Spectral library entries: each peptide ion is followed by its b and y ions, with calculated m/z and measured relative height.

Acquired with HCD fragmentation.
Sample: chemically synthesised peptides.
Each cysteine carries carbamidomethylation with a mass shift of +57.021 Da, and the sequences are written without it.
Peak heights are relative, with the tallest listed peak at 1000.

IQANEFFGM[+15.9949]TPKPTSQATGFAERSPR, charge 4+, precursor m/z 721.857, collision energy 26
175.12 : 4 "y1"
242.15 : 411 "b2"
258.16 : 31 "y4^2"
272.17 : 3 "y2"
313.19 : 105 "b3"
427.23 : 14 "b4"
546.28 : 6 "y10^2"
556.27 : 25 "b5"
577.30 : 15 "y16^3"
610.31 : 3 "y11^2"
610.99 : 12 "y17^3"
653.83 : 5 "y12^2"
660.00 : 11 "y18^3"
679.01 : 142 "y19^3"
703.34 : 9 "b6"
704.35 : 9 "y13^2"
728.03 : 242 "y20^3"
752.88 : 64 "y14^2"
777.05 : 275 "y21^3"
816.93 : 5 "y15^2"
820.07 : 121 "y22^3"
850.41 : 5 "b7"
858.08 : 272 "y23^3"
865.45 : 131 "y16^2"
871.75 : 4 "b24^3"
881.76 : 1000 "y24^3"
897.43 : 19 "b16^2"
904.10 : 3 "b25^3"
907.43 : 6 "b8"
915.98 : 40 "y17^2"
924.45 : 62 "y25^3"
989.49 : 9 "y18^2"
1018.00 : 54 "y19^2"
1020.52 : 3 "y9"
1091.54 : 43 "y20^2"
1091.56 : 43 "y10"
1165.07 : 10 "y21^2"

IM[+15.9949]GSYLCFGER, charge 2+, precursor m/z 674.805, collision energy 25
175.12 : 36 "y1"
261.13 : 294 "b2"
304.16 : 12 "y2"
318.15 : 61 "b3"
361.18 : 76 "y3"
405.18 : 67 "b4"
472.72 : 4 "y7^2"
508.25 : 95 "y4"
544.75 : 9 "y9^2"
568.24 : 47 "b5"
618.26 : 336 "y10^2"
668.28 : 244 "y5"
681.33 : 26 "b6"
781.37 : 188 "y6"
841.36 : 11 "b7"
944.43 : 194 "y7"
988.43 : 10 "b8"
1031.46 : 93 "y8"
1088.48 : 1000 "y9"
1174.49 : 6 "b10"
1235.52 : 72 "y10"

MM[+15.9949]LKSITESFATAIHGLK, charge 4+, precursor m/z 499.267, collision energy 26
147.11 : 317 "y1"
227.64 : 189 "y4^2"
260.20 : 120 "y2"
279.08 : 148 "b2"
317.22 : 136 "y3"
348.87 : 111 "y10^3"
360.69 : 179 "b6^2"
370.23 : 333 "y7^2"
405.75 : 554 "y8^2"
425.56 : 257 "y12^3"
454.28 : 469 "y4"
475.74 : 284 "b8^2"
479.28 : 389 "y9^2"
519.25 : 191 "b9^2"
522.80 : 1000 "y10^2"
567.36 : 300 "y5"
572.66 : 258 "y16^3"
587.32 : 359 "y11^2"
592.79 : 204 "b10^2"
621.67 : 412 "y17^3"
628.31 : 212 "b11^2"
637.84 : 402 "y12^2"
638.40 : 437 "y6"
720.38 : 218 "b6"
737.90 : 174 "y14^2"
739.45 : 560 "y7"
810.48 : 531 "y8"
821.43 : 253 "b7"
957.55 : 107 "y9"
1037.50 : 98 "b9"
1044.58 : 132 "y10"

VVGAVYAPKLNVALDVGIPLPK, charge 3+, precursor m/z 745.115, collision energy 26
147.11 : 126 "y1"
199.14 : 542 "b2"
244.17 : 402 "y2"
256.17 : 286 "b3"
284.20 : 78 "y5^2"
327.20 : 864 "b4"
426.27 : 351 "b5"
454.30 : 507 "y4"
556.83 : 50 "b11^2"
567.39 : 96 "y5"
589.33 : 148 "b6"
606.36 : 142 "b12^2"
618.37 : 68 "y12^2"
624.41 : 531 "y6"
641.88 : 95 "b13^2"
660.37 : 258 "b7"
698.42 : 58 "b14^2"
723.48 : 168 "y7"
755.94 : 149 "b15^2"
787.49 : 430 "y15^2"
823.01 : 275 "y16^2"
833.98 : 70 "b17^2"
838.50 : 512 "y8"
904.54 : 864 "y17^2"
951.59 : 232 "y9"
954.07 : 364 "y18^2"
1018.10 : 1000 "y20^2"
1022.62 : 179 "y10"

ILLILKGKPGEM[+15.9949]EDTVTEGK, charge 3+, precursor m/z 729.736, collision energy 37
147.11 : 120 "y1"
204.13 : 290 "y2"
227.18 : 1000 "b2"
333.18 : 79 "y3"
340.26 : 400 "b3"
434.22 : 164 "y4"
453.34 : 62 "b4"
533.29 : 38 "y5"
634.34 : 70 "y6"
654.78 : 101 "y12^2"
747.34 : 53 "y14^2"
749.37 : 32 "y7"
811.39 : 86 "y15^2"
867.93 : 52 "y16^2"
878.41 : 31 "y8"
924.47 : 65 "y17^2"
1308.56 : 118 "y12"

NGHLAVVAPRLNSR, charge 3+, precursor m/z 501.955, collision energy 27
172.07 : 22 "b2"
175.12 : 109 "y1"
309.13 : 328 "b3"
371.72 : 17 "y6^2"
376.19 : 18 "y3"
407.24 : 51 "y7^2"
422.21 : 120 "b4"
456.77 : 100 "y8^2"
489.28 : 17 "y4"
493.25 : 110 "b5"
506.31 : 228 "y9^2"
541.83 : 950 "y10^2"
592.32 : 28 "b6"
598.37 : 1000 "y11^2"
666.90 : 104 "y12^2"
691.39 : 17 "b7"

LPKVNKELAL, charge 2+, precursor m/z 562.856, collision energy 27
132.10 : 141 "y1"
203.14 : 169 "y2"
211.14 : 123 "b2"
339.24 : 60 "b3"
405.25 : 75 "b7^2"
438.31 : 96 "b4"
457.79 : 313 "y8^2"
461.79 : 152 "b8^2"
497.31 : 461 "b9^2"
506.31 : 1000 "y9^2"
687.40 : 100 "y6"
786.47 : 204 "y7"
809.49 : 59 "b7"
914.57 : 189 "y8"
922.57 : 87 "b8"
1011.62 : 51 "y9"